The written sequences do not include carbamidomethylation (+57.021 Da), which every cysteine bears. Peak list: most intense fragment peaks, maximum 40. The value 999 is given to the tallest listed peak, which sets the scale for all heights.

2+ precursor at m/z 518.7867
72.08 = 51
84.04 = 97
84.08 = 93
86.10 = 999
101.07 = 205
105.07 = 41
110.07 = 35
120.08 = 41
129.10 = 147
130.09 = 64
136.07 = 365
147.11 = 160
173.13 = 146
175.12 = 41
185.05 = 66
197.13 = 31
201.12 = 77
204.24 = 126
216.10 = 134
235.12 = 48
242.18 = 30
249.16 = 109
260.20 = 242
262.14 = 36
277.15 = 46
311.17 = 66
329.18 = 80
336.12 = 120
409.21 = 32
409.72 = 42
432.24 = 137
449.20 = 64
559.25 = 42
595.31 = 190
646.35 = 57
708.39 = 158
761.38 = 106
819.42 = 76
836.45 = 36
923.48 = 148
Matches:
1) ISQLYGDLK	secure, 99%
Error: -1.2 ppm
Explained intensity: 84%
Bonds covered: 7 of 8
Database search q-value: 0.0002
Protein: Succinate dehydrogenase [ubiquinone] flavoprotein subunit, mitochondrial (Sdha, Q8K2B3)
Position in protein: 539-547
Species: Mus musculus
Measured neutral mass: 1035.559 Da
Order not fixed by the main ion series: G6-D7
Ions assigned:
147.11,y1
260.20,y2
432.24,y4
595.31,y5
708.39,y6
836.45,y7
923.48,y8
201.12,b2
329.18,b3
129.10,y1-H2O
130.09,y1-NH3
242.18,y2-H2O
819.42,y7-NH3
409.72,y7-H2O(2+)
311.17,b3-H2O
173.13,a2
216.10,internal SQ
249.16,internal LY-CO
277.15,internal LY
336.12,internal YGD
449.20,internal LYGD
84.04,immonium Q-NH3
84.08,immonium K-NH3
86.10,immonium L/I
101.07,immonium Q
136.07,immonium Y

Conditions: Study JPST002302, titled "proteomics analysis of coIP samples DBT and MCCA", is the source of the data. Species sampled: Mus musculus. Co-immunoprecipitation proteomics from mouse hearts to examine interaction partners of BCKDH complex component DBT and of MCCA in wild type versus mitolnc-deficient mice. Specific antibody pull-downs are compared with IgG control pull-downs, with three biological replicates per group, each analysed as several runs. The sample: genotype: wild type; treatment: anti-DBT antibody pull-down. Protein digestion was performed with trypsin. Fragment spectra were generated by HCD and measured on Q Exactive.